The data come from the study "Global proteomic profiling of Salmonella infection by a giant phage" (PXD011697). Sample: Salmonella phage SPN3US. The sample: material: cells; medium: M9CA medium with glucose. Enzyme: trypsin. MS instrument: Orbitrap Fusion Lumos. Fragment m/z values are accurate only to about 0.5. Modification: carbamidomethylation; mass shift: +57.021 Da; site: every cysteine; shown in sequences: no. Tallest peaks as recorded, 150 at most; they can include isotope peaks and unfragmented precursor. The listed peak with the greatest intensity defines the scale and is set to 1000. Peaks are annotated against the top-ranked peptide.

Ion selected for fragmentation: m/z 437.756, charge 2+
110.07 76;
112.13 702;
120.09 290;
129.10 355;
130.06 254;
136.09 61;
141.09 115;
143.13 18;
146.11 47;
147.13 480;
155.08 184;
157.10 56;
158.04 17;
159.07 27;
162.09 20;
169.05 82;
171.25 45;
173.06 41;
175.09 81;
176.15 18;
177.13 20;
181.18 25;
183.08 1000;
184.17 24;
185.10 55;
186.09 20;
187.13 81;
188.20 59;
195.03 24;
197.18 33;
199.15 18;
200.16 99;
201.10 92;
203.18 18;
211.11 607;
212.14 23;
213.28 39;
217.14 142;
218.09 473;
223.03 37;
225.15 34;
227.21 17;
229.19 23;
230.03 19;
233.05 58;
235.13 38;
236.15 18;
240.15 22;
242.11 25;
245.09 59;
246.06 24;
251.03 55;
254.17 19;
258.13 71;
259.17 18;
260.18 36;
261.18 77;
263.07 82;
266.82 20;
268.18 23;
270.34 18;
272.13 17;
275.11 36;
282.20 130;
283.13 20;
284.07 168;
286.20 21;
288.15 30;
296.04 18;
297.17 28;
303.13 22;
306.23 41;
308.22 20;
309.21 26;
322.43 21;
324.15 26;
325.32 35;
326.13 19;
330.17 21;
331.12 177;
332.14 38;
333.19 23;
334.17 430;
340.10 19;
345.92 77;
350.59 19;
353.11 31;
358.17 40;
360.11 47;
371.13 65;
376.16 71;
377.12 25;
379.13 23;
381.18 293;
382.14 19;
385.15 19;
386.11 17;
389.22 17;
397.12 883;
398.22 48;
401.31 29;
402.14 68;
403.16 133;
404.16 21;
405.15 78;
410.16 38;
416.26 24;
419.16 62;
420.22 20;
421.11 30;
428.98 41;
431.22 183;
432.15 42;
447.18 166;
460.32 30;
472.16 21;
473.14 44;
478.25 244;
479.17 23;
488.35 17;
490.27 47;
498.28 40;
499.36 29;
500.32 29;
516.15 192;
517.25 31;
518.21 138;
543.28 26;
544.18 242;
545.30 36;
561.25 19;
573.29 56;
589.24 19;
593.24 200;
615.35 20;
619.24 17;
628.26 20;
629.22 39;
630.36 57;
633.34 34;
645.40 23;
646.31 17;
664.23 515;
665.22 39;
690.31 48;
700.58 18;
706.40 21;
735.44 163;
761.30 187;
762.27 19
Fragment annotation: -
Peptide candidates: unidentified
Observed mass: 873.497 Da